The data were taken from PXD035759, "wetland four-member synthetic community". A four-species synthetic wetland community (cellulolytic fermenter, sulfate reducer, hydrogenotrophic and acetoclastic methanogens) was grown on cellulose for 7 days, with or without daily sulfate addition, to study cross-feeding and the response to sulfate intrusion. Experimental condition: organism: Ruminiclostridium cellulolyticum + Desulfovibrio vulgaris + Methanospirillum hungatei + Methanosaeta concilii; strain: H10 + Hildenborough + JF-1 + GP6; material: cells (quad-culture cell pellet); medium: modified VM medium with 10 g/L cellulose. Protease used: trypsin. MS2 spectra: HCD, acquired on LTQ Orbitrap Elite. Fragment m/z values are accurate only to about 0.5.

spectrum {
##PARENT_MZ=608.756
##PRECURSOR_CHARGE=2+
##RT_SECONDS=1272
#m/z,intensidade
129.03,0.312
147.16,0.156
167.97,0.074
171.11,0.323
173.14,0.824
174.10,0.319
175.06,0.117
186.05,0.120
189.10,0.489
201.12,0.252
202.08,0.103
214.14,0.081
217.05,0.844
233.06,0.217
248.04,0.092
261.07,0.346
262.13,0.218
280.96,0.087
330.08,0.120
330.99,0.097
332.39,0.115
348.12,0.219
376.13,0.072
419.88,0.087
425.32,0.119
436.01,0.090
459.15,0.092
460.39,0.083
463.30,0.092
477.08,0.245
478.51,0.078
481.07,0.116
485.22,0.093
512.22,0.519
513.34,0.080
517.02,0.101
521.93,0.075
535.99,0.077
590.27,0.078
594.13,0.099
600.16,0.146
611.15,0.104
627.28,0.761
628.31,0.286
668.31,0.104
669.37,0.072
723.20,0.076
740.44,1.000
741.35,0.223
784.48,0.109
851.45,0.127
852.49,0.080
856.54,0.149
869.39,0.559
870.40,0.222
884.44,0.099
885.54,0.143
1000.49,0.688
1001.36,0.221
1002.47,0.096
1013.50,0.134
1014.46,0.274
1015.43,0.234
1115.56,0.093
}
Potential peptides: {"TDMELDSYDK": 0.99}
PTMs: none
Chemical formula: C50H77N11O22S
Intensity explained: 56%
Bonds covered: 9 of 9
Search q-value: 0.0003
From protein: Extracellular solute-binding protein family 1 (Ccel_2997, B8I8V9)
Location: 63-72
Observed mass: 1215.497 Da
Order taken from the database: none
Explained peaks:
* 740.44 = y6
* 217.05 = b2
* 627.28 = y5
* 1000.49 = y8
* 869.39 = y7
* 512.22 = y4
* 189.10 = a2
* 129.03 = y1-H2O
* 628.31 = y5 isotope
* 477.08 = b4
* 741.35 = y6 isotope
* 870.40 = y7 isotope
* 1001.36 = y8 isotope
* 348.12 = b3
* 262.13 = y2
* 147.16 = y1
* 330.08 = b3-H2O
* 425.32 = y3
* 1115.56 = y9
* 459.15 = b4-H2O
* 513.34 = y4 isotope
* 590.27 = b5
* 723.20 = y6-NH3